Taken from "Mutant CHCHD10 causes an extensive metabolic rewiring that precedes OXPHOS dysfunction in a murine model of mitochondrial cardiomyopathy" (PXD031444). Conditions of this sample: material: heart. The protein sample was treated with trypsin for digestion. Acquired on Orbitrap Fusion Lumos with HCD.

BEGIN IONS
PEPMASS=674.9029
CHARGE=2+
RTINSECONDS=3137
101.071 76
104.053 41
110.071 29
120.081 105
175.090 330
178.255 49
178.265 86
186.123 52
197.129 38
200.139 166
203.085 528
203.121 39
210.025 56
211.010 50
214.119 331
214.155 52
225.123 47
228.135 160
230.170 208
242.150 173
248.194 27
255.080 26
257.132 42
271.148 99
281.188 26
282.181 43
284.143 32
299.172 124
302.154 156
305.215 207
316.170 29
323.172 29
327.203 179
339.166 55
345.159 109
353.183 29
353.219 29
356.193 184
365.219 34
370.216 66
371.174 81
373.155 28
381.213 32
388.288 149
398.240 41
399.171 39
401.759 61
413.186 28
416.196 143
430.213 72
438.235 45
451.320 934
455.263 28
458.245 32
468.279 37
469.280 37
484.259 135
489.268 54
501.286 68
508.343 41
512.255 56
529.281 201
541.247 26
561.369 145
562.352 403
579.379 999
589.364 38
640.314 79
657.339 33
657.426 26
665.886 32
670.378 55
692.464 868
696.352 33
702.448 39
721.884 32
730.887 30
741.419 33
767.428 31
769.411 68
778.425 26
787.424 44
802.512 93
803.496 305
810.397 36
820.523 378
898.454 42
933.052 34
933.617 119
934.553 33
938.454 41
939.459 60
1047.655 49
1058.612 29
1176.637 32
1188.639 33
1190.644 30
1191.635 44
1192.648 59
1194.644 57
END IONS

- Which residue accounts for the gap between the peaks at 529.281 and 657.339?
  The spacing comes out at 128.058. That corresponds to glutamine (Q), residue mass 128.059.

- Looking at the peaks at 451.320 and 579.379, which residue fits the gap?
  A difference of 128.059 is observed; it matches glutamine (Q), residue mass 128.059.

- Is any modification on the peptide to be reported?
  Yes. Modification entry: a TMTpro tag on K9.

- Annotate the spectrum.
  y1 +K[TMTpro] 451.32, y2 +Q 579.38, y3 +I 692.46, y4 +Q 820.52, y6 +NL 1047.66, b2 +AM 203.09, b3 +V 302.15, b4 +N 416.20, b5 +L 529.28, b6 +Q 657.34, y2-H2O 561.37, y2-NH3 562.35, y4-H2O 802.51, y4-NH3 803.50, b3-H2O 284.14, b4-NH3 399.17, b5-NH3 512.26, b6-NH3 640.31, a2 175.09, a5 501.29, internal VN-CO 186.12, internal NL-CO 200.14, internal VN 214.12, internal LQ-CO 214.16, internal NL 228.14, internal LQ 242.15, internal VNL 327.20, internal MVN 345.16, internal NLQ 356.19, internal VNLQ 455.26, internal MVNL 458.25, internal NLQI 469.28, imm Q 101.07, imm M 104.05, cleaved tag 305.22

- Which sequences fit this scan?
  1. AMVNLQIQK[TMTpro]	high

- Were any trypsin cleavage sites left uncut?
  No missed cleavages.

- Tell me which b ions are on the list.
  b2, b3, b4, b5 and b6.

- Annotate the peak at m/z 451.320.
  The signal at m/z 451.320 is annotated y1: the last residue (K), charge 1+.

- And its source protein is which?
  CDGSH iron-sulfur domain-containing protein 1 (Cisd1, Q91WS0), residues 43 to 51.